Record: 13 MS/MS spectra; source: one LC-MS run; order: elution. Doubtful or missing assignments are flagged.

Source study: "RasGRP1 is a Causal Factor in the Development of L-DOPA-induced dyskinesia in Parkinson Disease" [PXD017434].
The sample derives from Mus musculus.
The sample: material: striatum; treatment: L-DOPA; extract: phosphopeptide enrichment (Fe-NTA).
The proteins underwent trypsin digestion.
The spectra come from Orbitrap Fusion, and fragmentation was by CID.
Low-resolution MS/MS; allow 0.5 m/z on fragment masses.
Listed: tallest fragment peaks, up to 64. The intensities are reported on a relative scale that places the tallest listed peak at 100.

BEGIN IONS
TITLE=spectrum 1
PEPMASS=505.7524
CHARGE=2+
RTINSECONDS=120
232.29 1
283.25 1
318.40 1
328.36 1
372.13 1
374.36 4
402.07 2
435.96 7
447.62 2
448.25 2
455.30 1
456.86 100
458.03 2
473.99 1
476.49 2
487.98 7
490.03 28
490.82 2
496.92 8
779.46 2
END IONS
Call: (ac)-MLSFVDTR (speculative)
Peak labels: {"y4": 490.03, "parent-18(2+)": 496.92}

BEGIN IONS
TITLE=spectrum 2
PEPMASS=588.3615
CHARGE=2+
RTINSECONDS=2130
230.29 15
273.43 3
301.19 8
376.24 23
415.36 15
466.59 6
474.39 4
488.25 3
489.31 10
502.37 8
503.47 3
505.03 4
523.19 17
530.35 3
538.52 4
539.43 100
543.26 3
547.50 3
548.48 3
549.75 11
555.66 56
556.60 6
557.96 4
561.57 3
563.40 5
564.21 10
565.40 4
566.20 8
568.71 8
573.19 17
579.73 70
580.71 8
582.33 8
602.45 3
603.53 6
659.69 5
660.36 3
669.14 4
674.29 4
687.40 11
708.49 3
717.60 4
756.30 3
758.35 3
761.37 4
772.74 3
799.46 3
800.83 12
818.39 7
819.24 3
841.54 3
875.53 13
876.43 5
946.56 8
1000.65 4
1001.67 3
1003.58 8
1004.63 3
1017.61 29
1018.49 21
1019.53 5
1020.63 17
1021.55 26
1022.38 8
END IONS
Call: no peptide assigned

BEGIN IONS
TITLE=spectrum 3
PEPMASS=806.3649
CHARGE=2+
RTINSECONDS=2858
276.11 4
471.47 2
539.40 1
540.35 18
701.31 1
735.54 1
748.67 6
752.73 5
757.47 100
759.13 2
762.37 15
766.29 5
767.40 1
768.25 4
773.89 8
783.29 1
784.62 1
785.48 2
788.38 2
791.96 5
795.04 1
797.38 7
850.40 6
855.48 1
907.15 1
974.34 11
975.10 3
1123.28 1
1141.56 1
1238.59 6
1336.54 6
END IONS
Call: none found

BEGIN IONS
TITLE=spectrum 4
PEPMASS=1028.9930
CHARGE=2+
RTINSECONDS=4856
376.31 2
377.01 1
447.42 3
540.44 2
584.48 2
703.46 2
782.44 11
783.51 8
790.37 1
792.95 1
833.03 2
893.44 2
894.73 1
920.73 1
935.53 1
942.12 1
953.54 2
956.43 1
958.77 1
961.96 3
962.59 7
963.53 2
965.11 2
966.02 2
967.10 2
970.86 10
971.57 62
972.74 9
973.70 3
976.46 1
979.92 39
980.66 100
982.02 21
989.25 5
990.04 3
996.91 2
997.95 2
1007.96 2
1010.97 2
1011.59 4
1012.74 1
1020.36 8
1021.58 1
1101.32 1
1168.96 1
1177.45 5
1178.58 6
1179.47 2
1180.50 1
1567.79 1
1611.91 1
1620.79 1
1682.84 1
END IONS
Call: (tmt)-FYYSSGSSS(ph)PTHAK(tmt) (tentative); alternatively (tmt)-FYYSSGS(ph)SSPTHAK(tmt) (speculative); alternatively (tmt)-FYYSS(ph)GSSSPTHAK(tmt) (speculative); alternatively (tmt)-FYYSSGSS(ph)SPTHAK(tmt) (speculative)
Peak labels, assuming the first: {"parent-98(2+)": 979.92, "y5": 782.44, "b9-98": 1177.45, "y2": 447.42, "b2": 540.44, "b3": 703.46, "y3": 584.48, "y1": 376.31}

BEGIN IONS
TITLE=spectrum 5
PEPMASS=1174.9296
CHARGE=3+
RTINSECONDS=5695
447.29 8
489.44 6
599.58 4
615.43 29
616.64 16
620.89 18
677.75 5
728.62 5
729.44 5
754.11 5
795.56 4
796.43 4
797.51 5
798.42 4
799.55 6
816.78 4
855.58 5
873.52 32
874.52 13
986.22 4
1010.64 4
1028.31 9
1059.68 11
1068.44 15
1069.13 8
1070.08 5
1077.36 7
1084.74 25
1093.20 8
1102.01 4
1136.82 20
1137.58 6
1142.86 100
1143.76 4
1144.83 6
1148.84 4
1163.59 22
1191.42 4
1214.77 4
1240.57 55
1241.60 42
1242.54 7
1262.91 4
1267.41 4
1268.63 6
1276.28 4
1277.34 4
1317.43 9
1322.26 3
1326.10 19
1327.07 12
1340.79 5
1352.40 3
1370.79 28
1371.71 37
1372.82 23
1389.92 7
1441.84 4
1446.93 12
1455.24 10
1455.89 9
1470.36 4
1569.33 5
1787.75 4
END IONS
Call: (tmt)-SATPATDGRAT(ph)PATEESTVPATQSSALPAAK(tmt) (fair); alternatively (tmt)-SATPAT(ph)DGRATPATEESTVPATQSSALPAAK(tmt) (speculative); alternatively (tmt)-SAT(ph)PATDGRATPATEESTVPATQSSALPAAK(tmt) (speculative)
Peak labels, assuming the first: {"b11-98": 1240.57, "b11-98 13C": 1241.60, "b7": 873.52, "y4": 615.43, "y12": 1370.79, "y24(2+)": 1326.10, "b11-98(2+)": 620.89, "b7 13C": 874.52, "b19-98(2+)": 1028.31, "y2": 447.29, "y20(2+)": 1093.20, "b19(2+)": 1077.36, "y6": 799.55, "b3": 489.44, "b13(2+)": 754.11, "b7-18": 855.58, "y5": 728.62}

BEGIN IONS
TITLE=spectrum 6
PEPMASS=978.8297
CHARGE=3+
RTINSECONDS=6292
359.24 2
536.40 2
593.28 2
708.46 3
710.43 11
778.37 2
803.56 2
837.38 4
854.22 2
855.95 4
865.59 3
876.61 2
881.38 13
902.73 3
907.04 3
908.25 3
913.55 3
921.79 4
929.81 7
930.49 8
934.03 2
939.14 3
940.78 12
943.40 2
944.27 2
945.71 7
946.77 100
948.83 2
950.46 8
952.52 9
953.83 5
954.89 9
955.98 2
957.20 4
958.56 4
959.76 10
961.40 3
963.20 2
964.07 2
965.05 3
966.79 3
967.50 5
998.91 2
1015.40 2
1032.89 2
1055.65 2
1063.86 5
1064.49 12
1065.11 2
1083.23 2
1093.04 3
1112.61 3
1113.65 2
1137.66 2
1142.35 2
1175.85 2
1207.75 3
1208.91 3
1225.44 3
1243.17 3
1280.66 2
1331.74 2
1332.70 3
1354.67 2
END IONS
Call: (tmt)-EQPGS(ph)PHSVSGEILGQEK(tmt)PTYR (good)
Modifications: a TMT 6/10/11-plex tag on the N-terminus, phosphorylation on S5 and a TMT 6/10/11-plex tag on K18 | Calculated monoisotopic mass: 2933.4690 Da | Share of listed intensity explained: 10%
Peak labels: {"y17(2+)": 1064.49, "b5-98": 710.43, "b16(2+)": 957.20, "y8": 1207.75, "b21-98(2+)": 1331.74, "b1": 359.24}

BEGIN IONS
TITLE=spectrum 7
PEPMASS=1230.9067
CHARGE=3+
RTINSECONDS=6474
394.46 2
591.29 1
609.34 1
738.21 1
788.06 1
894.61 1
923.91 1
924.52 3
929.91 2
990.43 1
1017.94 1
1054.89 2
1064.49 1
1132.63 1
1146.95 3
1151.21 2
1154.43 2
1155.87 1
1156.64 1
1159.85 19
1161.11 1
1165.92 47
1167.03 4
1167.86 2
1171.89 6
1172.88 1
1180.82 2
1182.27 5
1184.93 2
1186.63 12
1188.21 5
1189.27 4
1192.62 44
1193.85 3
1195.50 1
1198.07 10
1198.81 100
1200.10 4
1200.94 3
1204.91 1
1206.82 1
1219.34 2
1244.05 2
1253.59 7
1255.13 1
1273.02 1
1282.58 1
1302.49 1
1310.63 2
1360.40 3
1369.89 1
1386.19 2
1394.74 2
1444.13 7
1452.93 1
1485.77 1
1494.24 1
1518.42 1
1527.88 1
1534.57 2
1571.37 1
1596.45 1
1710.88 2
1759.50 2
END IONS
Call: (tmt)-K(tmt)AEGATLS(ph)NATGAVESTSQAGDRGSVSS(ph)YDR (speculative); alternatively (tmt)-K(tmt)AEGATLS(ph)NATGAVESTSQAGDRGSVS(ph)SYDR (speculative); alternatively (tmt)-K(tmt)AEGAT(ph)LSNATGAVESTSQAGDRGSVSS(ph)YDR (speculative); alternatively (tmt)-K(tmt)AEGAT(ph)LSNATGAVESTSQAGDRGSVS(ph)SYDR (speculative)
Peak labels, assuming the first: {"b21-98(2+)": 1186.63, "y23(2+) or b20-18(2+)": 1198.07, "b19(2+)": 1171.89, "b22-98(2+)": 1244.05}

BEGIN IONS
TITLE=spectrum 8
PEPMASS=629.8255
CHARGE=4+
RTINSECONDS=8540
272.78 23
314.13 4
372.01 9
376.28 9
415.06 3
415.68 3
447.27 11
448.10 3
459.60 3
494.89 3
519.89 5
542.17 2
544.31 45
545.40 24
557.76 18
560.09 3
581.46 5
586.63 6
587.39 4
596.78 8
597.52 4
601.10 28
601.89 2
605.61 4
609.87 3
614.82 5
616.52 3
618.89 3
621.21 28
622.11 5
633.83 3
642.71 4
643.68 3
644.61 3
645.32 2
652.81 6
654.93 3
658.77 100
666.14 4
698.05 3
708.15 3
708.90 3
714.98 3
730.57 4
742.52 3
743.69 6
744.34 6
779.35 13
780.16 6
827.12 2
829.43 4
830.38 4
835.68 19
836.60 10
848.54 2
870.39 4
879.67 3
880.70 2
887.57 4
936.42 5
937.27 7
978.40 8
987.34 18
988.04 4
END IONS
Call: not identified

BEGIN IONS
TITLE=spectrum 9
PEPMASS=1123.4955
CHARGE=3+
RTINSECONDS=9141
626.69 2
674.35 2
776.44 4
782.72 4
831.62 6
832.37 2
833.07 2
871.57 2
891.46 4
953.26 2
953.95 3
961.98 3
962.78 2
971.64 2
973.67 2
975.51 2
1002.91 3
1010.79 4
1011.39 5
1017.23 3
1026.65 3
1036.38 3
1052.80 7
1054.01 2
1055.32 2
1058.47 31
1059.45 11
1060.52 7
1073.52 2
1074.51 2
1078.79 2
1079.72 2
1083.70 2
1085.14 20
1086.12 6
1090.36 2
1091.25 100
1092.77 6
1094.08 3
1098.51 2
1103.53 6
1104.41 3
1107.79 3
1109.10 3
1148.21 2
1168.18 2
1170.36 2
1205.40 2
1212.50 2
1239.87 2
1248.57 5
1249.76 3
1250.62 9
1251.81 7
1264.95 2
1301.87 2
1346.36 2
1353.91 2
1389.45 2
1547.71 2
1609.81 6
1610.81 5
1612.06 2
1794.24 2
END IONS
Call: (tmt)-MGQAGSTIS(ph)NS(ph)HAQPFDFPDDSQNAK(tmt) (speculative); alternatively (tmt)-MGQAGS(ph)TIS(ph)NSHAQPFDFPDDSQNAK(tmt) (speculative); alternatively (tmt)-MGQAGS(ph)TISNS(ph)HAQPFDFPDDSQNAK(tmt) (speculative); alternatively (tmt)-MGQAGST(ph)IS(ph)NSHAQPFDFPDDSQNAK(tmt) (speculative)
Peak labels, assuming the first: {"parent-98(3+)": 1091.25, "y9": 1250.62, "y9 13C": 1251.81, "y12": 1609.81, "b14-98(2+)": 831.62, "y8": 1103.53, "b17-98(2+)": 1011.39, "y12 13C": 1610.81, "y5": 776.44, "y6": 891.46, "y8 13C": 1104.41, "b8": 975.51, "b5": 674.35}

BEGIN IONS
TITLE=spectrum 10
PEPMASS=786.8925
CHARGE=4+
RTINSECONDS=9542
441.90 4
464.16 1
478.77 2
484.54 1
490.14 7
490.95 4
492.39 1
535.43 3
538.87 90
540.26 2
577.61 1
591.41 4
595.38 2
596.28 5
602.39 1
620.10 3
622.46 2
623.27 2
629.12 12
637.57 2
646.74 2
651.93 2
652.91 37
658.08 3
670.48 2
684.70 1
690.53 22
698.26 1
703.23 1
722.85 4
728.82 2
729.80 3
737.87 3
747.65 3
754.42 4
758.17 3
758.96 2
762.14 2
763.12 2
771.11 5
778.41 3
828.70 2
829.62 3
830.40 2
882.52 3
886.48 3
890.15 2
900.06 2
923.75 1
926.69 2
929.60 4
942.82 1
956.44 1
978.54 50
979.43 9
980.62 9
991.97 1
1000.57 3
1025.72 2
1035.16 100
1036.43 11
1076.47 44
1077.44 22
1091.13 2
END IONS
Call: (tmt)-SS(ph)STGNLLDK(tmt)DDLALPPPDYGTSSR (speculative); alternatively (tmt)-SSS(ph)TGNLLDK(tmt)DDLALPPPDYGTSSR (speculative); alternatively (tmt)-SSST(ph)GNLLDK(tmt)DDLALPPPDYGTSSR (speculative); alternatively (tmt)-S(ph)SSTGNLLDK(tmt)DDLALPPPDYGTSSR (speculative)
Peak labels, assuming the first: {"b15(2+)": 1035.16, "y10(2+)": 538.87, "b14(2+)": 978.54, "y10": 1076.47, "y10 13C": 1077.44, "b14-98(2+)": 929.60, "b12(2+)": 886.48, "y8": 882.52, "y6": 670.48}

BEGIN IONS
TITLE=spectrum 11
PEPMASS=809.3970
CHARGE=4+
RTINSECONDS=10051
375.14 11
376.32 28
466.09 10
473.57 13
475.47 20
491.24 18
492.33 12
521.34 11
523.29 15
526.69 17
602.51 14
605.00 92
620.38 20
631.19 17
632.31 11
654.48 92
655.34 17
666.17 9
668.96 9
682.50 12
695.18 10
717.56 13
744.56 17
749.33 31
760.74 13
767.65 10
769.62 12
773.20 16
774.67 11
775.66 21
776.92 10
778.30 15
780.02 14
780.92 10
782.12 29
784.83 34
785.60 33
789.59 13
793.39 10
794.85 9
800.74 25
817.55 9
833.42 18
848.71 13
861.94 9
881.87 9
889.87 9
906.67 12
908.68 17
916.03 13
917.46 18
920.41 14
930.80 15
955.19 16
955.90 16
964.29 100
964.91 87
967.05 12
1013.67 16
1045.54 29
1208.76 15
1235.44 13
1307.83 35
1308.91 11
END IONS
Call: (tmt)-TEATQGLDYVPSAGTIS(ph)PTSSLEEDK(tmt) (fair); alternatively (tmt)-TEATQGLDYVPSAGTISPTSS(ph)LEEDK(tmt) (speculative); alternatively (tmt)-TEATQGLDYVPSAGTISPTS(ph)SLEEDK(tmt) (speculative); alternatively (tmt)-TEATQGLDYVPSAGTISPT(ph)SSLEEDK(tmt) (speculative)
Peak labels, assuming the first: {"y16(2+)": 964.29, "b9(2+)": 605.00, "b10(2+)": 654.48, "b10 or b23(2+)": 1307.83, "parent-98(4+)": 784.83, "y4": 749.33, "b13(2+)": 782.12, "b8": 1045.54, "y1": 376.32, "y3": 620.38, "y6(2+)": 475.47, "y2": 491.24, "b16(2+)": 917.46, "b16-18(2+)": 908.68, "b9": 1208.76, "y15(2+)": 916.03, "b6": 817.55}

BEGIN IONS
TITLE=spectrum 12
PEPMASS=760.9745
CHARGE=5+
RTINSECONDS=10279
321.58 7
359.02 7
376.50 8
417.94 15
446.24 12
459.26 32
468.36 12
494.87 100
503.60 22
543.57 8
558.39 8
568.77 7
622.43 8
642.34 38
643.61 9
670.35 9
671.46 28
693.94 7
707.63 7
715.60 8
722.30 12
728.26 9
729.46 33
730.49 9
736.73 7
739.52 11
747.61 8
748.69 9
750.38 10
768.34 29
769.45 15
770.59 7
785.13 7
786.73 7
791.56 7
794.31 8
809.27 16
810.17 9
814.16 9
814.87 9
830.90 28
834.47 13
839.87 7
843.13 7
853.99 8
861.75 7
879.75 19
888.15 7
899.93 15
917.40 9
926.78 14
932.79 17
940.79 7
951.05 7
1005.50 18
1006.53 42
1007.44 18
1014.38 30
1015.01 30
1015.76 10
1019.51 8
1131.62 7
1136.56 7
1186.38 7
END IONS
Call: (tmt)-SSPGLYTAPVQDSLQPTAVSPTYSSDIS(ph)PVSPSR (speculative); alternatively (tmt)-SSPGLYTAPVQDSLQPTAVS(ph)PTYSSDISPVSPSR (speculative); alternatively (tmt)-SSPGLYTAPVQDSLQPTAVSPT(ph)YSSDISPVSPSR (speculative); alternatively (tmt)-SSPGLYTAPVQDSLQPTAVSPTY(ph)SSDISPVSPSR (speculative)
Peak labels, assuming the first: {"b8": 1006.53, "y6": 642.34, "y19(2+)": 1014.38, "b5": 671.46, "y19-18(2+)": 1005.50, "b8 13C": 1007.44, "y7": 809.27, "b6": 834.47, "y4": 446.24, "b7(2+)": 468.36, "b7-18 or y18-98(2+)": 917.40, "y7 13C": 810.17, "y9-18": 1019.51, "b4": 558.39, "y6(2+)": 321.58}

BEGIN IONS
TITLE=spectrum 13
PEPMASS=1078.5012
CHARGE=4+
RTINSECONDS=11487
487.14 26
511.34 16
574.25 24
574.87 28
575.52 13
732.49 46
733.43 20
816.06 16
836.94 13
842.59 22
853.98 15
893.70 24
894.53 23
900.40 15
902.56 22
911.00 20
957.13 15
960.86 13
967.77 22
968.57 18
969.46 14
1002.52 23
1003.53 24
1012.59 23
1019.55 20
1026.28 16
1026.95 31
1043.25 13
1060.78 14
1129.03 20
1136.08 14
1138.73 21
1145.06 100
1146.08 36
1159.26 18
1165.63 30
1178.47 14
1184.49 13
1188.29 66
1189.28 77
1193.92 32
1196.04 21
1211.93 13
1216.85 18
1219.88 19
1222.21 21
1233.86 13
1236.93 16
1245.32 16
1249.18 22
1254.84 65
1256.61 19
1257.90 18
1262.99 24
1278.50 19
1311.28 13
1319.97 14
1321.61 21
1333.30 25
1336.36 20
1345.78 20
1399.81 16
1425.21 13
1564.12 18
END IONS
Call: not identified